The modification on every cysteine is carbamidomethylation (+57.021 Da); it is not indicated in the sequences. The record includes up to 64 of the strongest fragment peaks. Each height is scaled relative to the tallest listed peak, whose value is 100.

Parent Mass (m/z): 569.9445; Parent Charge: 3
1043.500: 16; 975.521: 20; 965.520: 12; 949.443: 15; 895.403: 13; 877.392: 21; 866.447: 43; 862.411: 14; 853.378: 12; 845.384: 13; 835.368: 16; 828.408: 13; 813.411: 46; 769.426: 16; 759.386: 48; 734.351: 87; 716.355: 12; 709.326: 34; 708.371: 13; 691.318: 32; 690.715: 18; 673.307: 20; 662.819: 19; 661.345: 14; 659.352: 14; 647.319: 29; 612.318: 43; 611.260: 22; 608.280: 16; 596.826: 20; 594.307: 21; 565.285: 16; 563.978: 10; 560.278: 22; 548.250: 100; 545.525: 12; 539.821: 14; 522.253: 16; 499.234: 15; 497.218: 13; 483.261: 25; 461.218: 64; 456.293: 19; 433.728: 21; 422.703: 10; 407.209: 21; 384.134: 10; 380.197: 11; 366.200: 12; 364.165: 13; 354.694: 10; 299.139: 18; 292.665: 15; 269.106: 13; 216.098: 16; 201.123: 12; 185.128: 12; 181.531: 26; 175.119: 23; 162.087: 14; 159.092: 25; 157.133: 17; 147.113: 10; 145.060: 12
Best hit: LHM[Oxidation]TIFSQSVSPCGK
Estimated probability: 0.99
Formula: C73H118N20O23S2; Mass error: -0.2 ppm; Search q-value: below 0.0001; From protein: THO complex subunit 6 (THOC6, Q86W42); Organism: Homo sapiens; Residues whose order the peaks leave open: L1-T4, C13-G14
Fragment ions: y1 (147.113), y3 (364.165), y4 (461.218), y5 (548.250), y6 (647.319), y7 (734.351), y8 (862.411), y9 (949.443), b4 (499.234), b5 (612.318), b6 (759.386), b6^2 (380.197), y8-NH3 (845.384), y8-H2O^2 (422.703), b5-H2O (594.307), b7-H2O (828.408), b9-H2O (1043.500), b9-H2O^2 (522.253)
Apparently also in the isolation window: MHDLNTDQENLVGTHDAPIR/4 at m/z 569.77, with y1 (175.119), b2 (269.106), b3 (384.134), y4 (456.293), b4 (497.218), b5 (611.260), y8 (866.447), y9 (965.520)

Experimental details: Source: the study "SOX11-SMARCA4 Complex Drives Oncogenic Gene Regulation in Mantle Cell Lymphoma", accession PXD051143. Sample source (organism): Homo sapiens. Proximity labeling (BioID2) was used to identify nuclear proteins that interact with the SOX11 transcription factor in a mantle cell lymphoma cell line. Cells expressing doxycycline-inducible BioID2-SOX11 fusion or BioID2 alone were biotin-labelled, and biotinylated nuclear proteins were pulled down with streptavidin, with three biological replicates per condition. Recorded for this sample: strain: JVM2; material: nuclear protein extract; genotype: BioID2 only (control); treatment: doxycycline 0.1 ug/mL and biotin 50 uM; time: 24 h; extract: streptavidin pull-down of biotinylated proteins. Proteins were cut into peptides with trypsin. Instrument = Orbitrap Fusion Lumos; fragmentation = HCD.